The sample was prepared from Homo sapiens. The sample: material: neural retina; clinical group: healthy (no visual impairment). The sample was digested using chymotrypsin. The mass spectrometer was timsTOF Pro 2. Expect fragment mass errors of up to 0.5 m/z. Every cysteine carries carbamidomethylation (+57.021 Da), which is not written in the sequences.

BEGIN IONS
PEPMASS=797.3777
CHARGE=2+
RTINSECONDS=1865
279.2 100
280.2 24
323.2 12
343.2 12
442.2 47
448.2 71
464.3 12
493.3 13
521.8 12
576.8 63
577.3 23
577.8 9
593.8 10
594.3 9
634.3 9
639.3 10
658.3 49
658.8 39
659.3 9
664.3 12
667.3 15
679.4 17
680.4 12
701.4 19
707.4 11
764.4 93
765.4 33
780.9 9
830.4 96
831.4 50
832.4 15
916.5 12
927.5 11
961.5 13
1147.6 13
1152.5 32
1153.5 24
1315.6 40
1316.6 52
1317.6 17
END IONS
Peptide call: WRPNFEPPQYPY
Posterior probability: 99%
PTMs: none; Precursor error: -0.2 ppm; Matched intensity: 62%; Backbone bonds with an ion: 6 of 11; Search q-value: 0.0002; Source protein: Cleavage and polyadenylation specificity factor subunit 5 (NUDT21, O43809); Protein positions: 149-160; Taxon: Homo sapiens; Neutral mass: 1592.741 Da
Assignments:
* 279.2 = y2
* 343.2 = b2
* 442.2 = y3
* 464.3 = b7^2
* 576.8 = b9^2
* 658.3 = b10^2
* 667.3 = y5
* 701.4 = b5
* 764.4 = y6
* 765.4 = y6 13C
* 830.4 = b6
* 831.4 = b6 13C
* 927.5 = b7
* 1152.5 = b9
* 1153.5 = b9 13C
* 1315.6 = b10